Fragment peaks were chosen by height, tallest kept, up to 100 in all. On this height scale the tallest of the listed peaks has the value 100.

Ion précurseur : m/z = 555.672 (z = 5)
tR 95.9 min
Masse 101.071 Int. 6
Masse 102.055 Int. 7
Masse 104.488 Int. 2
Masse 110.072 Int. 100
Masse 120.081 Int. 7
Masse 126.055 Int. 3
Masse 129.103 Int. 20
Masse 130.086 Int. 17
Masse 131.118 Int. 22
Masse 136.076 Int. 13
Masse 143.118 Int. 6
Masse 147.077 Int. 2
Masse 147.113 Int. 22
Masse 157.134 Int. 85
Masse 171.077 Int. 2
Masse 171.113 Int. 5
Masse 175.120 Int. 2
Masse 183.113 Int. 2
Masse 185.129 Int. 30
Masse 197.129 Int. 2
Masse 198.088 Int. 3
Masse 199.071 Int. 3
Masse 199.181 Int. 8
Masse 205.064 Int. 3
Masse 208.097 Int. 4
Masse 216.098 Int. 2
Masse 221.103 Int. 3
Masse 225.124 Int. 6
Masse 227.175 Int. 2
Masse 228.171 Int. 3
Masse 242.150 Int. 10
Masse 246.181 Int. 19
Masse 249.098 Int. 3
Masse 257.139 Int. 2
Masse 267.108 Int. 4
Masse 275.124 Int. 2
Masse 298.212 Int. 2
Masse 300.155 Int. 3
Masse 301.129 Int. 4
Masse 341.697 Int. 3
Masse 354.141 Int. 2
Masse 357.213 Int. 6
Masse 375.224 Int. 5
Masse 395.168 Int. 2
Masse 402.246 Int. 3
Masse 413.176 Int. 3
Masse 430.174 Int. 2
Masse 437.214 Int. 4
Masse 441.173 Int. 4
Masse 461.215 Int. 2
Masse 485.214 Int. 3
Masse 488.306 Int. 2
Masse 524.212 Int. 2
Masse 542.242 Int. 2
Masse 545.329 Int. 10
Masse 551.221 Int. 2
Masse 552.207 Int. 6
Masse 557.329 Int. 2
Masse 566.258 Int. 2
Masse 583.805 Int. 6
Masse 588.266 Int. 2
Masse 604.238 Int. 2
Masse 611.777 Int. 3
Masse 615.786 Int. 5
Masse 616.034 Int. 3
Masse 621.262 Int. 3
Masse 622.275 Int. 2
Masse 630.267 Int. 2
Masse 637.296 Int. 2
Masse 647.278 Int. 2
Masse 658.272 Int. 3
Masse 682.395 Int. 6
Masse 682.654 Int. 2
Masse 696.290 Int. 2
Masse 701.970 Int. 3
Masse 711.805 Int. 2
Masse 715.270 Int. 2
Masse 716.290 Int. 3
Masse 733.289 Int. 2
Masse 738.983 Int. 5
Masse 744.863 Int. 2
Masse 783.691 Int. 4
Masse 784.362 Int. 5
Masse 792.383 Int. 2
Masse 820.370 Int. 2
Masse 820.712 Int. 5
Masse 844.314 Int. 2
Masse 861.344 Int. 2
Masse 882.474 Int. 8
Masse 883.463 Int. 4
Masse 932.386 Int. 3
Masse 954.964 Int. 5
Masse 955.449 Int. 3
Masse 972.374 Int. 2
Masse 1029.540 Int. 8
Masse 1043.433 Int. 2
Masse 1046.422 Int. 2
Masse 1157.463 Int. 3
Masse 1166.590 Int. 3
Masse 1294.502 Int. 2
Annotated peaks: Imm-H at 110.072; a2+ at 157.134; b2+ at 185.129; y1+ at 147.113; y1-H2O+ at 129.103; y2+ at 246.181; y1-NH3+ at 130.086; Imm-Y at 136.076; internal LQ at 242.150; y5+ at 545.329; y9+ at 1029.540; internal LL-CO at 199.181; y8+ at 882.474; Imm-E at 102.055; Imm-F at 120.081; y6+ at 682.395; Imm-Q at 101.071; y10++ at 583.805; internal GI-CO at 143.118; y3-H2O+ at 357.213; y3+ at 375.224; internal GI at 171.113; y16++ at 954.964; internal EH at 267.108; internal SSEH at 441.173; y20+++ at 783.691; internal HY at 301.129; internal EHGI at 437.214; internal GIE at 300.155; y10+ at 1166.590; internal QS-H2O at 198.088; y2-H2O+ at 228.171; internal EH-H2O at 249.098; y6++ at 341.697; internal HFAE at 485.214; internal AEHG at 395.168; internal QS at 216.098; internal EHY at 430.174; y17+++ at 682.654; internal SEH at 354.141; internal LL at 227.175; b3+ at 298.212; internal HH at 275.124; y4+ at 488.306; y13++ at 744.863
Shortlist:
#1 ALLQSSEHYEQANHHFAEHGIEVK 0.99
Mods: none | Elemental formula: C122H180N36O39 | Monoisotopic mass: 2773.3208 Da | Intensity explained: 74% | Bonds covered: 15 of 23 | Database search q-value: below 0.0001 | Neutral mass: 2773.324 Da | Stretches of unproven order: A1-L2, S5-E7, Y9-Q11, A12-H14, A17-E18

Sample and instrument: Species sampled: Bordetella bronchiseptica. Cleavage enzyme: trypsin. Instrument used: Q Exactive.